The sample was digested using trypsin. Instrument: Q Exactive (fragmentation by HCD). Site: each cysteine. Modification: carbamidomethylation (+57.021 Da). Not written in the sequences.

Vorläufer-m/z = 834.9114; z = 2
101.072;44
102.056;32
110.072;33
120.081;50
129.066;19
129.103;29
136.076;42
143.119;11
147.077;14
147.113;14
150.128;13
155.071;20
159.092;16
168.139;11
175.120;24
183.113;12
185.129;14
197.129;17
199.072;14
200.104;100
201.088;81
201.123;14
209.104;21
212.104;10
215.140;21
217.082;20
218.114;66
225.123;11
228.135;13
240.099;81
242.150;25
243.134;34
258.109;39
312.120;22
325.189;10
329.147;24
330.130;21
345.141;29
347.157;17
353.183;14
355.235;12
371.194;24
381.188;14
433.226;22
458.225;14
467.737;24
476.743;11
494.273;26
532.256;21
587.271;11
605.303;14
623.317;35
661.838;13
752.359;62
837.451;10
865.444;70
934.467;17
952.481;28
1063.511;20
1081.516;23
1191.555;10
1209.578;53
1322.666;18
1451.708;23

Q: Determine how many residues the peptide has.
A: Length: 15 residues.

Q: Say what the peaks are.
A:
mz,ion
218.114,y_2
347.157,y_3
209.104,b_2
381.188,b_4
494.273,b_5
623.317,b_6
752.359,b_7
865.444,b_8
433.226,b_8²⁺
952.481,b_9
476.743,b_9²⁺
1081.516,b_10
1209.578,b_11
1322.666,b_12
661.838,b_12²⁺
1451.708,b_13
200.104,y_2-H2O
201.088,y_2-NH3
329.147,y_3-H2O
330.130,y_3-NH3
934.467,b_9-H2O
467.737,b_9-H2O²⁺
1063.511,b_10-H2O
532.256,b_10-H2O²⁺
837.451,a_8
183.113,int(LS-H2O)
185.129,int(AL)
199.072,int(SE-H2O)
201.123,int(LS)
215.140,int(LE-CO)
217.082,int(SE)
225.123,int(LE-H2O)
240.099,int(EQ-H2O)
242.150,int(QL)
243.134,int(LE)
258.109,int(EQ)
345.141,int(SEQ)
353.183,int(EQL-H2O)
371.194,int(EQL)
458.225,int(LSEQ)
101.072,Imm-Q
102.056,Imm-E
110.072,Imm-H

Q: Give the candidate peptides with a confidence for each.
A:
  HATALEELSEQLEQA (confidence 99%)

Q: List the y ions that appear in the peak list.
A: y2 and y3.

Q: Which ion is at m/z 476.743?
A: The annotation at m/z 476.743 is b_9²⁺, which stands for the first 9 residues (HATALEELS), charge 2+.

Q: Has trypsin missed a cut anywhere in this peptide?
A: None present.

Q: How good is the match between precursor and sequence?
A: Calculated m/z 834.9074 implies an error of +4.8 ppm.